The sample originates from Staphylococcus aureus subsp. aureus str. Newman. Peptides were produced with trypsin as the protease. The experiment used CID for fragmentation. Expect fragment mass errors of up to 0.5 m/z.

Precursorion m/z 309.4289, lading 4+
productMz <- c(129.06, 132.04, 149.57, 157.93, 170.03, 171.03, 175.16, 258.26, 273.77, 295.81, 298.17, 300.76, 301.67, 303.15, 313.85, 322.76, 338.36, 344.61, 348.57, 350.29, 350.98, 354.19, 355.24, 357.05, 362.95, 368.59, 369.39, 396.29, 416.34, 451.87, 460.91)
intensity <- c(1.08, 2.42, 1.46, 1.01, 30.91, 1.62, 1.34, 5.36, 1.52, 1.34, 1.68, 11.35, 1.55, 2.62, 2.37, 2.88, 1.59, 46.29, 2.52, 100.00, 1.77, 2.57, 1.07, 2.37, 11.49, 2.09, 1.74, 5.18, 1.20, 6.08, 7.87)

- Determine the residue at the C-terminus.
  Arginine [R].

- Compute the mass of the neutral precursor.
  Neutral mass: 1233.686 Da; formula: (m/z − 1.00728) × 4.

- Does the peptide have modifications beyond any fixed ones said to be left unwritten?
  The answer is no.

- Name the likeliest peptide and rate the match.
  WKEFEVIKR
Conf.: 99%

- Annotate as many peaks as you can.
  {"y8+++": 350.29, "y7++": 460.91, "y4++": 258.26, "y6++": 396.29, "y5++": 322.76, "y2+": 303.15}

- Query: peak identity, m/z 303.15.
  m/z 303.15 represents y2+, namely the last 2 residues (KR), charge 1+.

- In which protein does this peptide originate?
  DUF2188 domain-containing protein (NWMN_2406, A0A0H3KIU5), residues 36 to 44.

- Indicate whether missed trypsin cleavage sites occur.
  Yes; the enzyme missed 2, after K2 and K8.